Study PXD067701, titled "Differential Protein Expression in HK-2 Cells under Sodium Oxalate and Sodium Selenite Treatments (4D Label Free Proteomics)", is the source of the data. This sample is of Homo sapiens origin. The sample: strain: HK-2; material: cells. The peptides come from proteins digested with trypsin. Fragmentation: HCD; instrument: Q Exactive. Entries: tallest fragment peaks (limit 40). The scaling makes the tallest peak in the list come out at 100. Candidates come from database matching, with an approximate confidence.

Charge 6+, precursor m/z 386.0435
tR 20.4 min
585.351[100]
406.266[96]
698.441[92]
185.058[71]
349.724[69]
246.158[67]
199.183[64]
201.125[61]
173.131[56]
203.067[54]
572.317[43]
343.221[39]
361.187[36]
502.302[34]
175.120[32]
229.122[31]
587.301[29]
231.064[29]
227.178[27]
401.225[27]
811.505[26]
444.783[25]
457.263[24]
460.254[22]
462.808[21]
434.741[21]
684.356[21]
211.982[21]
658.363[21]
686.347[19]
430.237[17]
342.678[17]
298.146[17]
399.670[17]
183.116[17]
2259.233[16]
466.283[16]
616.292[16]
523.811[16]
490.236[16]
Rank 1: LDRDSLVHSSPHVALSHVDAR
Chance of being right: 90%
Modifications: none | Molecular formula: C98H159N33O32 | Mass error: +14.9 ppm | Bond coverage: 10 of 20 | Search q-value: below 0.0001 | Organism: Homo sapiens | Measured neutral mass: 2310.217 Da
Fragment ions:
y1+ 175.12
a2+ 201.13
b2+ 229.12
y2+ 246.16
y6++ 342.68
y3+ 361.19
y11+++ 401.23
y12+++ 430.24
y8++ 434.74
y4+ 460.25
b16+++ 572.32
y6+ 684.36